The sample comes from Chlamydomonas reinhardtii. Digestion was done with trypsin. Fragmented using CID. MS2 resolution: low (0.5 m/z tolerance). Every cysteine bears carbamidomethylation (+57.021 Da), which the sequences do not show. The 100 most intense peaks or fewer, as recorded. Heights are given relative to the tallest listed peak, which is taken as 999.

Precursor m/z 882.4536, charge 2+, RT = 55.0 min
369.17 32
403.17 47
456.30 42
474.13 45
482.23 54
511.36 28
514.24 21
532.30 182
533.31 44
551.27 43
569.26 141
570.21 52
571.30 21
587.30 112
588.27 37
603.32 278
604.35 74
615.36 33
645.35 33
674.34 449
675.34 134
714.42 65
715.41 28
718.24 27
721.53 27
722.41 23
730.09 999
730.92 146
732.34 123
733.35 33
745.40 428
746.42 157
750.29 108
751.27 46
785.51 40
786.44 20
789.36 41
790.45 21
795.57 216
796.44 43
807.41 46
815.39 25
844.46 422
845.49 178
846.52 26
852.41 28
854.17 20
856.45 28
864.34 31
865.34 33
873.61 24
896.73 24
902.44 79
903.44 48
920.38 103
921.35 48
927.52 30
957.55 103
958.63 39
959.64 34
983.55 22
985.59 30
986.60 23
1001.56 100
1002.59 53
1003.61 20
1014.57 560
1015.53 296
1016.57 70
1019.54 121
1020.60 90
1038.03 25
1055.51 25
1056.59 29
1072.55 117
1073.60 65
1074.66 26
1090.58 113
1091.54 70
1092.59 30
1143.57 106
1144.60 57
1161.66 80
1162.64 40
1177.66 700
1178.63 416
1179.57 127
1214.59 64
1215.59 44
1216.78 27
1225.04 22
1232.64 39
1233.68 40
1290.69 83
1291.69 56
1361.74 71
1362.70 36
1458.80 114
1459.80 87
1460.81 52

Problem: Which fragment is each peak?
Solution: y4+ (532.30), y5+ +A (603.32), y6+ +A (674.34), y7+ +A (745.40), y8+ +V (844.46), y9+ +I (957.55), y10+ +G (1014.57), y11+ +Y (1177.66), y12+ +I (1290.69), y14+ +PA (1458.80), y14++ (730.09), y15++ +M (795.57), b5+ (474.13), b6+ +I (587.30), b7+ +Y (750.29), b8+ +G (807.41), b9+ +I (920.38), b10+ +V (1019.54), b11+ +A (1090.58), b12+ +A (1161.66), b13+ +A (1232.64), y4-H2O+ (514.24), b6-H2O+ (569.26), b7-H2O+ (732.34), b8-H2O+ (789.36), b9-H2O+ (902.44), b10-H2O+ (1001.56), b11-H2O+ (1072.55), b12-H2O+ (1143.57), b13-H2O+ (1214.59), y4+ isotope (533.31), b6-H2O+ isotope (570.21), b6+ isotope (588.27), y5+ isotope (604.35), y6+ isotope (675.34), y7+ isotope (746.42), b7+ isotope (751.27), b8-H2O+ isotope (790.45), y8+ isotope (845.49), b9-H2O+ isotope (903.44), b9+ isotope (921.35), y9+ isotope (958.63), b10-H2O+ isotope (1002.59), y10+ isotope (1015.53), b10+ isotope (1020.60), b11-H2O+ isotope (1073.60), b11+ isotope (1091.54), b12-H2O+ isotope (1144.60), b12+ isotope (1162.64), y11+ isotope (1178.63), b13-H2O+ isotope (1215.59), y12+ isotope (1291.69), y14+ isotope (1459.80)

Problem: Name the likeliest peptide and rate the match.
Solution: SSMPAIYGIVAAAEVER - 0.99

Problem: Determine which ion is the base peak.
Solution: m/z 730.09 is assigned as y14++, that is, the last 14 residues (PAIYGIVAAAEVER), charge 2+.

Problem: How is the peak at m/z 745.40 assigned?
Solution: At m/z 745.40 the ion is y7+, which denotes the last 7 residues (AAAEVER), charge 1+.

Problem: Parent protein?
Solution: Alpha-amylase (CHLRE_08g362450v5, A0A2K3DGK5), residues 173 to 189.